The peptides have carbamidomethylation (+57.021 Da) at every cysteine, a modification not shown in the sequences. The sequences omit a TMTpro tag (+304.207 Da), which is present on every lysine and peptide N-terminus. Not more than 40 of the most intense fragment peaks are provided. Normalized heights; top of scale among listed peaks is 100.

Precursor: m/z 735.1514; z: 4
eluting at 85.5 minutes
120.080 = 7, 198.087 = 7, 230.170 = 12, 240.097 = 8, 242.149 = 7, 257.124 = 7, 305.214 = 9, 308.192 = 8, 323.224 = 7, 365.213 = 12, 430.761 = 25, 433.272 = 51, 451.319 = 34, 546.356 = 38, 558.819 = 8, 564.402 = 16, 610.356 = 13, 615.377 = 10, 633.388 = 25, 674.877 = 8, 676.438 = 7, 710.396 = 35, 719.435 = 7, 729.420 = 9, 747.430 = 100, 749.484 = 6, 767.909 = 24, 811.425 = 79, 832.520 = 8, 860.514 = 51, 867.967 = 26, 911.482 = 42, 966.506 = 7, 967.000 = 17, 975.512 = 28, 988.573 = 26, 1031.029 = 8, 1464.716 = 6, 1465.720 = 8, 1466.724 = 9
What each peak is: {"internal-LQ": 242.149, "internal-QQ": 257.124, "intact tag": 305.214, "y5-H2O(2+)": 430.761, "b1": 433.272, "y1": 451.319, "b2": 546.356, "y2": 564.402, "y8(2+)": 610.356, "b3-H2O": 615.377, "b3": 633.388, "y9(2+)": 674.877, "y10(2+)": 710.396, "a4": 719.435, "b4-H2O": 729.420, "b4": 747.430, "y4": 749.484, "y11(2+)": 767.909, "y12(2+)": 811.425, "a5": 832.520, "b5": 860.514, "y13(2+)": 867.967, "y14(2+)": 911.482, "y15-H2O(2+)": 966.506, "y15-NH3(2+)": 967.000, "y15(2+)": 975.512, "b6": 988.573, "y16-NH3(2+)": 1031.029}
Sequence: QISNLQQSISDAEQRGENALK
Certainty: very strong
Chemical formula: C111[13C]14H211N33[15N]4O43 | Monoisotopic mass: 2936.5813 Da | Precursor mass error: -1.6 ppm | Intensity explained: 88% | Cleavages seen: 16 of 20 | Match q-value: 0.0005 | From protein: Keratin, type II cytoskeletal 1 (KRT1, P04264) | Location: 418-438 | Stretches of unproven order: Q14-E17, N18-A19

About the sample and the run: Derived from Homo sapiens. The peptides result from digestion with trypsin. Run on Orbitrap Exploris 480, fragmented with HCD.